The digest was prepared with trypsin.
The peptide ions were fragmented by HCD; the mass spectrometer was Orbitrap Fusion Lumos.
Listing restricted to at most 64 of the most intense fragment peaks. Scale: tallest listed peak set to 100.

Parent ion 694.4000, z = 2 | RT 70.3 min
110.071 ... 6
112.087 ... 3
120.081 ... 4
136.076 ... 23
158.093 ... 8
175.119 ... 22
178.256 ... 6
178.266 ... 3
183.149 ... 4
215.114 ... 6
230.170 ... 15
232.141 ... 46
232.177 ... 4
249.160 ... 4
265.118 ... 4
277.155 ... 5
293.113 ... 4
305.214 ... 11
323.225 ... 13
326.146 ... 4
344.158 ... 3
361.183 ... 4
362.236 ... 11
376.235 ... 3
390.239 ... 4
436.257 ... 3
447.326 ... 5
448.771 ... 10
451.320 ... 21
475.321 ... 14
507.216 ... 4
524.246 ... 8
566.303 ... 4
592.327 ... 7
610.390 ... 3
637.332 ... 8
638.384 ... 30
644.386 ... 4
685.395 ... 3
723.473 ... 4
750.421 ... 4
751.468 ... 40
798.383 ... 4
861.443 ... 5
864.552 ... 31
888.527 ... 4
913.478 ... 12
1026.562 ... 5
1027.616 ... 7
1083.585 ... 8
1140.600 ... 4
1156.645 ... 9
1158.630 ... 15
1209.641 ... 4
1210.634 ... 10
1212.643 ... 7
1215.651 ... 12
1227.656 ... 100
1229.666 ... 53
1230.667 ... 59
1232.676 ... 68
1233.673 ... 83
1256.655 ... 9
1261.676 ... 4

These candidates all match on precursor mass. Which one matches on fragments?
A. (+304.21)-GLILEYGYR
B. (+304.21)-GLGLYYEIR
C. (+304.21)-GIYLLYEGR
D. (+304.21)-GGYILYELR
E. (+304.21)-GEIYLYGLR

(+304.21)-GIYLLYEGR, labeled C.

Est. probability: 99%
Fragment ions:
m/z 175.119: y1
m/z 232.141: y2
m/z 361.183: y3
m/z 524.246: y4
m/z 637.332: y5
m/z 750.421: y6
m/z 913.478: y7
m/z 1026.562: y8
m/z 362.236: b1
m/z 475.321: b2
m/z 638.384: b3
m/z 751.468: b4
m/z 864.552: b5
m/z 1027.616: b6
m/z 158.093: y1-NH3
m/z 215.114: y2-NH3
m/z 344.158: y3-NH3
m/z 507.216: y4-NH3
m/z 447.326: a2
m/z 610.390: a3
m/z 723.473: a4
m/z 685.395: precursor-H2O^2
m/z 390.239: int. IYL
m/z 112.087: immonium R-NH3
m/z 136.076: immonium Y
m/z 305.214: cleaved tag